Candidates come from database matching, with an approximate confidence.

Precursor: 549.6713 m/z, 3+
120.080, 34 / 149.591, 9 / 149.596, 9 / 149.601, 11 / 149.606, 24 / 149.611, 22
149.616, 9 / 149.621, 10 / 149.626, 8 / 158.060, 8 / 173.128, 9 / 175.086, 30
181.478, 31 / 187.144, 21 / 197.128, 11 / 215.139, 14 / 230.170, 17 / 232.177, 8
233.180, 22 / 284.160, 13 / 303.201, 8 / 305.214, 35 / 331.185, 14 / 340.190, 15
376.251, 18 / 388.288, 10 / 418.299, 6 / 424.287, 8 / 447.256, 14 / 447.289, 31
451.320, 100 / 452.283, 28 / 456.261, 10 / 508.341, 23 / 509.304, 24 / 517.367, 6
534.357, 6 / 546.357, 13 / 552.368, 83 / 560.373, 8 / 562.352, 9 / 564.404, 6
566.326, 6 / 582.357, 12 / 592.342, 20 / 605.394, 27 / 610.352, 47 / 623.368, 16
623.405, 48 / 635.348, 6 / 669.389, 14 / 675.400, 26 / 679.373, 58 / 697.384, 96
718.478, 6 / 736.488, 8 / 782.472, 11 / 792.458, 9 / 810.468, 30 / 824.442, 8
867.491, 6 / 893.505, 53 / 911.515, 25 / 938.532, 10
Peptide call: [TMTpro]-FGTSLTLATK[TMTpro] (prob. 99%)
Modifications: a TMTpro tag on the N-terminus and a TMTpro tag on K10
Molecular formula: C63[13C]14H129N13[15N]4O21
Calculated mass: 1645.9900 Da
Error: +1.3 ppm
Explained intensity: 63%
Bonds covered: 9 of 9
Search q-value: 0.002
Taxon: Mus musculus
Fragment annotation:
* 451.320 = y1
* 697.384 = b4
* 552.368 = y2
* 679.373 = b4-H2O
* 893.505 = b6-H2O
* 623.405 = y3
* 610.352 = b3
* 305.214 = tag ion
* 120.080 = immonium F
* 810.468 = b5
* 452.283 = b1
* 605.394 = y3-H2O
* 911.515 = b6
* 509.304 = b2
* 187.144 = internal-LT-CO
* 592.342 = b3-H2O
* 215.139 = internal-LT
* 669.389 = a4
* 582.357 = a3
* 782.472 = a5
* 197.128 = internal-LT-H2O
* 792.458 = b5-H2O
* 424.287 = a1
* 303.201 = y3-H2O^2
* 736.488 = y4
* 718.478 = y4-H2O
* 534.357 = y2-H2O

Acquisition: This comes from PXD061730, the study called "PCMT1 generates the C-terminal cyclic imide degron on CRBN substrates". Organisms in this study: Homo sapiens and Mus musculus. The sample: run type: fraction series; material: hippocampus; tmt channels: wild type and Crbn knockout mice (4 each); fraction: 10. Enzymatic digestion was performed using trypsin. The fragmentation method was HCD, and the measurements were made on Orbitrap Eclipse.